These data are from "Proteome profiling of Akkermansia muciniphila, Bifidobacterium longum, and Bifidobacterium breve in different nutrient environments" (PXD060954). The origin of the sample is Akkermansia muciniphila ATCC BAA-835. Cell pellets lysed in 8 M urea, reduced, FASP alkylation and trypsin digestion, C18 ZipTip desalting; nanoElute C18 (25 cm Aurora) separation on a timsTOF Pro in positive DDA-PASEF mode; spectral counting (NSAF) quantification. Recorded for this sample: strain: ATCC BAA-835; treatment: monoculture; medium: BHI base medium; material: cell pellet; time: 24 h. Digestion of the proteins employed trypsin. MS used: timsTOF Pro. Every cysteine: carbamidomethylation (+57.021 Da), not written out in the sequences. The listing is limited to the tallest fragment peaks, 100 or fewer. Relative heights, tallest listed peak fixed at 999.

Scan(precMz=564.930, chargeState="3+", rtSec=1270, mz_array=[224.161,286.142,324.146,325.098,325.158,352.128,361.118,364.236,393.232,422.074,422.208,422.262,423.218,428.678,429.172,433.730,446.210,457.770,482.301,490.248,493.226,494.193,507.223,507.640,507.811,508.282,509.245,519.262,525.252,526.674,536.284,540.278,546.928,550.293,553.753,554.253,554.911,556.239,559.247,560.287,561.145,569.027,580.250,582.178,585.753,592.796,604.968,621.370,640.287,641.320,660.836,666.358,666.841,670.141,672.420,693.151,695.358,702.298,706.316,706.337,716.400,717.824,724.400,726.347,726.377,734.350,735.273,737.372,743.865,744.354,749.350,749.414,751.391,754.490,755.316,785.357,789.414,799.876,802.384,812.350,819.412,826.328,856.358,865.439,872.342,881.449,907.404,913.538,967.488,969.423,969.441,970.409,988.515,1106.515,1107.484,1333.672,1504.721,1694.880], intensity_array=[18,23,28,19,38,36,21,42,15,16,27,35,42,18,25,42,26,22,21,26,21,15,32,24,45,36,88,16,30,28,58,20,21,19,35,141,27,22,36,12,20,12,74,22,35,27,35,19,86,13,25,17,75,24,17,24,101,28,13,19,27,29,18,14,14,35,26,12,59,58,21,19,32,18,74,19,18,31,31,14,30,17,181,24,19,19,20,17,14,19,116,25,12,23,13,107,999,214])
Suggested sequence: GMDGLLHITDMSW[Trp->Kynurenin]GR
Est. probability: 85%
Modified residues: oxidation to kynurenine on W13 | Calculated monoisotopic mass: 1691.7760 Da | Explained intensity: 48% | Bonds covered: 10 of 14 | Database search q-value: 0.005 | Protein: 30S ribosomal protein S1 (Amuc_0247, B2UME1) | Precursor neutral mass: 1691.768 Da | Order not fixed by the main ion series: G1-M2, W13-R15
What each peak is: y3 at 422.208, y4 at 509.245, y5 at 640.287, y6 at 755.316, y7 at 856.358, y7++ at 428.678, y8 at 969.441, y9 at 1106.515, y9++ at 553.753, y11++ at 666.841, y12++ at 695.358, y13 at 1504.721, b4 at 361.118, y13-H2O++ at 743.865, y13-NH3++ at 744.354, b7-H2O at 706.337, b8-H2O at 819.412, prec-NH3+++ at 559.247, internal DGL at 286.142, internal LLH at 364.236